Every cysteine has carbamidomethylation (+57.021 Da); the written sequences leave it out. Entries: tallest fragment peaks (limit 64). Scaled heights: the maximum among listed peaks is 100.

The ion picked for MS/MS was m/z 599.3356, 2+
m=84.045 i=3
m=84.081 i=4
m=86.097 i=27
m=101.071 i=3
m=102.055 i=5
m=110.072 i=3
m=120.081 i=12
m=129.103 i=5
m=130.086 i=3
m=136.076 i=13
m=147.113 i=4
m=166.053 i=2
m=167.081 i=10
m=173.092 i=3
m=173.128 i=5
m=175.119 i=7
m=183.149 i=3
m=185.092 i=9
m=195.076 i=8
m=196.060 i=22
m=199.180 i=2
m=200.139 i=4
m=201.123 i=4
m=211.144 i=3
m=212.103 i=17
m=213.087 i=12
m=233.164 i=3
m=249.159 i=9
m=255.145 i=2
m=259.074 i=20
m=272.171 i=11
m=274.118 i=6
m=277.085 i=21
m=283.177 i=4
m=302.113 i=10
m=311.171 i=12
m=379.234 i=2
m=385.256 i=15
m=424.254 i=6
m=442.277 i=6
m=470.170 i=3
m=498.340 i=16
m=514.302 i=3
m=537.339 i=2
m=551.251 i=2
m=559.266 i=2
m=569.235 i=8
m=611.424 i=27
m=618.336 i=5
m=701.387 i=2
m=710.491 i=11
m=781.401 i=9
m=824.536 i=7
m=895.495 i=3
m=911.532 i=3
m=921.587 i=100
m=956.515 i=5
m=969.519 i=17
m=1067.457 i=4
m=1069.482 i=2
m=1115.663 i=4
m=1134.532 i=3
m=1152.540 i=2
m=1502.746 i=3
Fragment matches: 175.119: y1 +R; 272.171: y2 +P; 385.256: y3 +L; 498.340: y4 +I; 611.424: y5 +L; 710.491: y6 +V; 824.536: y7 +N; 921.587: y8 +P; 277.085: b2 +EM(ox); 255.145: y2-NH3; 213.087: b2-CH4SO; 259.074: b2-H2O; 470.170: b4-H2O; 569.235: b5-H2O; 102.055: a1; 183.149: int. LP-CO; 211.144: int. LP; 212.103: int. PN; 311.171: int. PNV; 424.254: int. PNVL; 537.339: int. PNVLI; 84.045: immonium E-H2O; 86.097: immonium L/I
Suggested sequence: EM(ox)PNVLILPR
Estimated confidence: 99%
PTMs: oxidation on M2
Formula: C53H92N14O15S
Precursor error: -1.7 ppm
Backbone bonds with an ion: 8 of 9
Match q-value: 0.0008
Order not fixed by the main ion series: E1-M2

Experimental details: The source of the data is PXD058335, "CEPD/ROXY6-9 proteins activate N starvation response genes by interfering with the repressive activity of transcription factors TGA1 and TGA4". The sample is from Arabidopsis thaliana. The sample: strain: Col-0; material: root; treatment: biotin 150 µM, 1 h; extract: streptavidin pull-down of biotinylated proteins. Enzyme used for proteolysis: trypsin. MS/MS acquired on Q Exactive HF. Fragment peaks have been charge-reduced to 1+ wherever their charge could be determined.